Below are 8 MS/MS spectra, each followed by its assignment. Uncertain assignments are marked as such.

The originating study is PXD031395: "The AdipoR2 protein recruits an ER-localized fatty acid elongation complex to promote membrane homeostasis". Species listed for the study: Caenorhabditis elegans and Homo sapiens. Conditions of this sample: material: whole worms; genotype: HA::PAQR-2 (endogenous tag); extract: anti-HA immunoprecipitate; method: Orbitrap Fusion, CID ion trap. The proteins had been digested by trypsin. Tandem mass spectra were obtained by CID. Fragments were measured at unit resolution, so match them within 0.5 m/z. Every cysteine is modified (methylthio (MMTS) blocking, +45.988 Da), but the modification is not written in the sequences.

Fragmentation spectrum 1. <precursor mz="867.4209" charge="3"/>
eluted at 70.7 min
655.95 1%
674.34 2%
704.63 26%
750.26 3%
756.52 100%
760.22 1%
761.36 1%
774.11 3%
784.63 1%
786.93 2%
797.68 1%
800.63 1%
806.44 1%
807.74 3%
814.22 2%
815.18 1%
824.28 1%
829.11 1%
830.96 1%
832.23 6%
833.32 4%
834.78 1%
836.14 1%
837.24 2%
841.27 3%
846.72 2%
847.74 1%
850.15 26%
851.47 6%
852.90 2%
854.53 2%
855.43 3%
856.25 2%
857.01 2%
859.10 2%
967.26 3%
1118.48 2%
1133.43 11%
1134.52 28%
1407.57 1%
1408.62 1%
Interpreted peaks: -
Proposed sequence: unknown
Precursor neutral mass: 2599.241 Da

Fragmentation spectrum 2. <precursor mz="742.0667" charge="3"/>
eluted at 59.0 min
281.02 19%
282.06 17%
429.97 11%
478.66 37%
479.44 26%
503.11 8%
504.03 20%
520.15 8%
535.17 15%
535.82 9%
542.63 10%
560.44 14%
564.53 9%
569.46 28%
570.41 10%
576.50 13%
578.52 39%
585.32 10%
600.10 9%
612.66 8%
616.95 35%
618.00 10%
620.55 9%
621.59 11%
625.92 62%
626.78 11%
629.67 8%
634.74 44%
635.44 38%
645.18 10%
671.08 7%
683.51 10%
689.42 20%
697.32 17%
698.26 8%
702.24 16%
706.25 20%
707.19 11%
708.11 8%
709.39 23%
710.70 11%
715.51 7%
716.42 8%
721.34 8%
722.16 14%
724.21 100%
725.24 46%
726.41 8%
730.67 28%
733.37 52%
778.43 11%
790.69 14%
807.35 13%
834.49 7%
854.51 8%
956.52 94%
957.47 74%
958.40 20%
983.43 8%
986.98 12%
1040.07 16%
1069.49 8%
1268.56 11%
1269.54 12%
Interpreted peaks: y5 at 645.18; y8 at 956.52; y8^2 at 478.66; y11^2 at 620.55; b11^2 at 542.63; b12^2 at 578.52; b13 at 1268.56; b13^2 at 634.74; b14^2 at 683.51; b16^2 at 790.69; b17^2 at 854.51; b19^2 at 983.43; b12-H2O^2 at 569.46; b13-H2O^2 at 625.92; y9 or y20^2 at 1069.49
Proposed sequence: SHLSVGSTSEVALPITQQELK [likely]
Precursor neutral mass: 2223.178 Da

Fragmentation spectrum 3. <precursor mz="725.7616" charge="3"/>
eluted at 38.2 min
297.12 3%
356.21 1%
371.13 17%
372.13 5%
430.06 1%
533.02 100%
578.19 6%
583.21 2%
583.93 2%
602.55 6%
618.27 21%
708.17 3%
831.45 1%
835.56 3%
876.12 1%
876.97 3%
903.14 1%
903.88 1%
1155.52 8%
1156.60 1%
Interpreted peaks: -
Proposed sequence: no reliable match
Precursor neutral mass: 2174.263 Da

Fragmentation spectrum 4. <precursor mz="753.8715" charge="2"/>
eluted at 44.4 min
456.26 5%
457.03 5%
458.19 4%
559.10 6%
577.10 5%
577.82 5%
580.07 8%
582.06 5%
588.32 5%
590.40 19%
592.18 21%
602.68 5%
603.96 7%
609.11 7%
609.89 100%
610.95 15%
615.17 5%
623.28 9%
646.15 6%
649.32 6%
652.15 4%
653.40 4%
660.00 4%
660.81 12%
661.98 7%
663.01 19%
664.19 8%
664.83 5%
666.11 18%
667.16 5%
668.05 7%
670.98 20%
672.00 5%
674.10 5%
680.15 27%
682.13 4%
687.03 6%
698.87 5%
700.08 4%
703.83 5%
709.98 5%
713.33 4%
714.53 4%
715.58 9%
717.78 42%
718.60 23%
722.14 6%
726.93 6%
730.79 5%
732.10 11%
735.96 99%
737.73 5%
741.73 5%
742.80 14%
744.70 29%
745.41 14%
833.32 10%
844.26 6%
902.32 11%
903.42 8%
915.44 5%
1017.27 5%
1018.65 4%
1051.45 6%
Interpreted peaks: y6 at 592.18; y7 at 663.01; y9 at 833.32; y11 at 1051.45; y14^2 at 660.81; b5 at 456.26; b7 at 674.10; b9 at 844.26; b10 at 915.44; b8-H2O at 713.33; prec-H2O^2 at 744.70; y7 M+1 at 664.19
Proposed sequence: ADIGVAM[+15.9949]GIAGSDVSK [unlikely]
Precursor neutral mass: 1505.728 Da

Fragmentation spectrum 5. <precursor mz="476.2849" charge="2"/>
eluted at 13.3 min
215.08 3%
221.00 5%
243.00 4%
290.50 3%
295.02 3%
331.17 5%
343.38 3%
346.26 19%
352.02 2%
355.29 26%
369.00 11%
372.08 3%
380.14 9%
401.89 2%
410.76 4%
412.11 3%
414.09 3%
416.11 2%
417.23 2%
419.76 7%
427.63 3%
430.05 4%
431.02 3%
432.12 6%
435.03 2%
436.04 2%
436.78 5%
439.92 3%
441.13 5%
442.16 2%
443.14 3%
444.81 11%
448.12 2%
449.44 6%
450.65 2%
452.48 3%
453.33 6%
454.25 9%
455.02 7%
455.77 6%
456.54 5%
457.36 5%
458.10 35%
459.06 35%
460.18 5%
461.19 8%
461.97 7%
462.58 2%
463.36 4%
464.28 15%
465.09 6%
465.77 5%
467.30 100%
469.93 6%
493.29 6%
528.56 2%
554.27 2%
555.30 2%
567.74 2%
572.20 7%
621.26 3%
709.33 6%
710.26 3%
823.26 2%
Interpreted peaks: y3 at 331.17; y4 at 459.06; y5 at 572.20; y6 at 709.33; y6^2 at 355.29; b2 at 243.00; b3 at 380.14; b4 at 493.29; b5 at 621.26; y5-H2O at 554.27; y6-H2O^2 at 346.26; a2 at 215.08; a3 at 352.02; prec-H2O^2 at 467.30; y4 M+1 at 460.18; y6 M+1 at 710.26
Proposed sequence: IEHIKPSK [likely]
Precursor neutral mass: 950.555 Da

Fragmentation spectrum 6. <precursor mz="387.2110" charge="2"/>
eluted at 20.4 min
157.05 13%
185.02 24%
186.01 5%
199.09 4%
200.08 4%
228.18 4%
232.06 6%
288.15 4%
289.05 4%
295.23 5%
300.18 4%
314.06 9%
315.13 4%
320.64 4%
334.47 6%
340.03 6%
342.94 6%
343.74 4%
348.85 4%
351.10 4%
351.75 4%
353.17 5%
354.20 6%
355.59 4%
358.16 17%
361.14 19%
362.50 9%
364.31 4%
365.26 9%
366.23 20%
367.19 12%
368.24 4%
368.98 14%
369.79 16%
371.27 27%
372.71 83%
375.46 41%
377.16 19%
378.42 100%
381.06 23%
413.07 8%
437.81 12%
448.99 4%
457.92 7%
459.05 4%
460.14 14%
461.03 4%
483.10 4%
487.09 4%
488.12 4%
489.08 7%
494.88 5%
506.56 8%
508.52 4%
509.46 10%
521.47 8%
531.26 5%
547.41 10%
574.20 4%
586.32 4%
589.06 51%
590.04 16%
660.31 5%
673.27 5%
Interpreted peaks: y2 at 232.06; y3 at 361.14; y4 at 460.14; y5 at 589.06; y6 at 660.31; b2 at 185.02; b3 at 314.06; b4 at 413.07; a2 or y1-H2O at 157.05; prec-H2O^2 at 378.42; y4 M+1 at 461.03; y5 M+1 at 590.04
Proposed sequence: LAEVEGR [likely]
Precursor neutral mass: 772.407 Da

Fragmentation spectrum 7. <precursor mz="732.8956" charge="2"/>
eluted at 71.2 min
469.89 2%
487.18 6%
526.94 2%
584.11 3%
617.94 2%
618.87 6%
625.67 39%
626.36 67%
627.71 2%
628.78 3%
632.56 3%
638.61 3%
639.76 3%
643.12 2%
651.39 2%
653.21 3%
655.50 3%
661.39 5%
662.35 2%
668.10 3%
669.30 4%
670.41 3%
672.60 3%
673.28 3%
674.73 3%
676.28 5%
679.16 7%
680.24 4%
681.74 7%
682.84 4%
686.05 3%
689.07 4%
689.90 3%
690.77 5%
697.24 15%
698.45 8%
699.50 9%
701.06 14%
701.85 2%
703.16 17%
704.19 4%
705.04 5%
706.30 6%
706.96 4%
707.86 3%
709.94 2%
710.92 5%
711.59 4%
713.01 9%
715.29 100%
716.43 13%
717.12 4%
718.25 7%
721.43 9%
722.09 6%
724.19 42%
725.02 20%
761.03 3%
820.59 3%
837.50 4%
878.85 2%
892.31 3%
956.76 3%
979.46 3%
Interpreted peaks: y4 at 487.18; y10^2 at 625.67; prec-H2O^2 at 724.19
Proposed sequence: LTPNFEYIAQLR [unlikely]
Precursor neutral mass: 1463.777 Da

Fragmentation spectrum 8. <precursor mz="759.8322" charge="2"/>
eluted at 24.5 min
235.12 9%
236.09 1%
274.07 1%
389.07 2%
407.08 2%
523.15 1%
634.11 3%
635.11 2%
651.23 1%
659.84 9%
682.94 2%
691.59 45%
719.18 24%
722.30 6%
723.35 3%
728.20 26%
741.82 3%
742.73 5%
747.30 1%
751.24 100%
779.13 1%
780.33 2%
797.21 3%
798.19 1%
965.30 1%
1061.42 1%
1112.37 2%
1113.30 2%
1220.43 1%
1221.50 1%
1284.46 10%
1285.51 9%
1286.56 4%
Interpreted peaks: y5 at 523.15; y6 at 651.23; y7 at 722.30; y13 at 1284.46; y14^2 at 691.59; b2 at 235.12; b4 at 407.08; b8 at 797.21; b3-H2O at 274.07; b4-H2O at 389.07; prec-H2O^2 at 751.24; y7 M+1 at 723.35; b8 M+1 at 798.19; y13 M+1 at 1285.51
Proposed sequence: HPGDFGADAQGAM[+15.9949]TK [confident]
Formula: C63H95N19O23S; Backbone bonds with an ion: 6 of 14; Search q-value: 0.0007; Precursor neutral mass: 1517.650 Da